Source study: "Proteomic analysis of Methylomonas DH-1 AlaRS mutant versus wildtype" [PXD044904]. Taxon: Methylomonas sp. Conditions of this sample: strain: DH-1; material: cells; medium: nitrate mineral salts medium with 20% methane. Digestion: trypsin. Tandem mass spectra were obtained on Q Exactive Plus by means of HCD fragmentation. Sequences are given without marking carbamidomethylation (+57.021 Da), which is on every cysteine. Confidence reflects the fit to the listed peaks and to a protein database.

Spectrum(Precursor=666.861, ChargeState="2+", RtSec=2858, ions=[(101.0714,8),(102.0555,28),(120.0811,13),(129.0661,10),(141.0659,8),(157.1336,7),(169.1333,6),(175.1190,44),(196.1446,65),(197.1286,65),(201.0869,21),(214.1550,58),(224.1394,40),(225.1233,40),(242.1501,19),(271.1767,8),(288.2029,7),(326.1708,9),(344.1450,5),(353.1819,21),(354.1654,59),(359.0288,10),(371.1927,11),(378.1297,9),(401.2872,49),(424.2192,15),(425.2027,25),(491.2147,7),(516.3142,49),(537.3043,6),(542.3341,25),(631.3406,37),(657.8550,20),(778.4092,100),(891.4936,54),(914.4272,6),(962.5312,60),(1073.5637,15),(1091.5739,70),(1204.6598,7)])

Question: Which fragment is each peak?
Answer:
778.4092,y6
1091.5739,y9
962.5312,y8
354.1654,b3-NH3
214.1550,a2
891.4936,y7
401.2872,y3
516.3142,y4
175.1190,y1
225.1233,b2-NH3
224.1394,b2-H2O
631.3406,y5
102.0555,immonium E
425.2027,b4-NH3
353.1819,b3-H2O
201.0869,int EA
657.8550,precursor-H2O++
242.1501,b2
1073.5637,y9-H2O
424.2192,b4-H2O
120.0811,immonium F
371.1927,b3
378.1297,int FDD
101.0714,a1
271.1767,y2-NH3
1204.6598,y10
288.2029,y2
491.2147,int LFDD
537.3043,b5-H2O
914.4272,b8-H2O
344.1450,int DDL

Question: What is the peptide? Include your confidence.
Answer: QLEALFDDLLR, 99%

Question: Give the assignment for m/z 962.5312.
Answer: m/z 962.5312 is y8: the last 8 residues (ALFDDLLR), charge 1+.

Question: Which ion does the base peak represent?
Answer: The peak at m/z 778.4092 is assigned to y6, which represents the last 6 residues (FDDLLR), charge 1+.